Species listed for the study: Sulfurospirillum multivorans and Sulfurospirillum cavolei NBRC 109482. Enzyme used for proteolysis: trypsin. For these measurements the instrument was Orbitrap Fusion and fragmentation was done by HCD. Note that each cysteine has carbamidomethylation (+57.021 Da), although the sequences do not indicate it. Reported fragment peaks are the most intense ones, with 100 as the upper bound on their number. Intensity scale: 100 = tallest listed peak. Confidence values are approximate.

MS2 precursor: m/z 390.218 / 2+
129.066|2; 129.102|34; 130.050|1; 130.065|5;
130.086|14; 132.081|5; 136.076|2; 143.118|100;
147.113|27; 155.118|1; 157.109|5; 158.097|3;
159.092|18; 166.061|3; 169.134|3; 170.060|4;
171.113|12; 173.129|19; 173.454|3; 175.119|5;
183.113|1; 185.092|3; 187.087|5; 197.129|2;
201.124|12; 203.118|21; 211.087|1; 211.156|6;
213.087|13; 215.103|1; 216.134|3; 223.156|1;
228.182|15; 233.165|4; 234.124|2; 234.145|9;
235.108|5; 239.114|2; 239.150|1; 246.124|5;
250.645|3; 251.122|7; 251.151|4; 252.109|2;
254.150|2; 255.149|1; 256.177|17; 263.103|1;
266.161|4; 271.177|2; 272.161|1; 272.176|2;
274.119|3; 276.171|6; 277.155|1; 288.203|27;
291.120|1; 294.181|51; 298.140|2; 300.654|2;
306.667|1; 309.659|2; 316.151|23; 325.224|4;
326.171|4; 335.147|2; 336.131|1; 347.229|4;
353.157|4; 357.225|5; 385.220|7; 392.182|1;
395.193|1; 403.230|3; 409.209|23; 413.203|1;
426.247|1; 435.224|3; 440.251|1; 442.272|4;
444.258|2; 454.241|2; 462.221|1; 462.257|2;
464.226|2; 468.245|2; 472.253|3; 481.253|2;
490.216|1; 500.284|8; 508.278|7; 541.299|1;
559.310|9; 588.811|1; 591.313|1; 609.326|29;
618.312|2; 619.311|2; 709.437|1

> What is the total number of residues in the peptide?
It has 7 residues.

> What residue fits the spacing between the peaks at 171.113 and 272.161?
The gap equals 101.048 and corresponds to threonine (T), which has a residue mass of 101.048.

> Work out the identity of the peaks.
147.113	y1 +K
294.181	y2 +F
409.209	y3 +D
508.278	y4 +V
609.326	y5 +T
171.113	b2 +GI
272.161	b3 +T
129.102	y1-H2O
130.086	y1-NH3
276.171	y2-H2O
277.155	y2-NH3
392.182	y3-NH3
591.313	y5-H2O
254.150	b3-H2O
468.245	b5-H2O
143.118	a2
173.129	int TV-CO
183.113	int TV-H2O
201.124	int TV
215.103	int VD
235.108	int DF-CO
263.103	int DF
298.140	int TVD-H2O
316.151	int TVD

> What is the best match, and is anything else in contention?
1. GITVDFK - 0.99
Probable co-eluting peptide: RVESWIHTNHKPDISK (5+, m/z 390.21): y2 234.145, b2 256.177, y3 347.229, b3 385.220, y4 462.257, b4 472.253, y5 559.310